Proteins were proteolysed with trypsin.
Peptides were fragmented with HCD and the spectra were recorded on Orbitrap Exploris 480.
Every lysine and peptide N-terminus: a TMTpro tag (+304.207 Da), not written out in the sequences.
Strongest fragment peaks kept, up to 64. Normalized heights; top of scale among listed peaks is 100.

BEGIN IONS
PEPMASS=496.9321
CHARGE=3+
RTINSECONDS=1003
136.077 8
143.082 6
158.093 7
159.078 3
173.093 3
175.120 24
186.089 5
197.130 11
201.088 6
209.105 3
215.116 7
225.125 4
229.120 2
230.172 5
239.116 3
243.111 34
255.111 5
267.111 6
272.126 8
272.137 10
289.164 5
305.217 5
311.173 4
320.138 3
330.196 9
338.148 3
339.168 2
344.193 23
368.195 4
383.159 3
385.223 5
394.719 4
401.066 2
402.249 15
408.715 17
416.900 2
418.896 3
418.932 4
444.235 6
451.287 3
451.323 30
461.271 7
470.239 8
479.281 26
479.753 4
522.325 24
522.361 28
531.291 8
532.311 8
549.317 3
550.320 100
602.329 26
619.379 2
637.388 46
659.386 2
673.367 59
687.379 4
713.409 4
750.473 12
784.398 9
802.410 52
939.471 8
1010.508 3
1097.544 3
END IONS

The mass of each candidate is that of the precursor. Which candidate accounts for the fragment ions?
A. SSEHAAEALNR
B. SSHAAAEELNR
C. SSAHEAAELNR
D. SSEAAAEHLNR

C fits best.

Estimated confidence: 99%
Ion assignments: [(143.08, "internal AA"), (158.09, "y1-NH3"), (159.08, "internal SA"), (173.09, "internal EA-CO"), (175.12, "y1"), (201.09, "internal EA"), (209.11, "internal AH"), (239.12, "internal HE-CO"), (267.11, "internal HE"), (272.13, "internal EAA"), (272.14, "y2-NH3"), (289.16, "y2"), (305.22, "whole tag"), (320.14, "internal AHE-H2O"), (338.15, "internal AHE"), (344.19, "b4++"), (385.22, "y3-NH3"), (402.25, "y3"), (408.72, "b5++"), (444.24, "b6++"), (451.29, "a2"), (461.27, "b2-H2O"), (470.24, "y8++"), (479.28, "b2"), (479.75, "b7++"), (522.33, "a3"), (531.29, "y4"), (532.31, "b3-H2O"), (550.32, "b3"), (602.33, "y5"), (659.39, "a4"), (673.37, "y6"), (687.38, "b4"), (784.40, "y7-H2O"), (802.41, "y7"), (939.47, "y8"), (1010.51, "y9"), (1097.54, "y10")]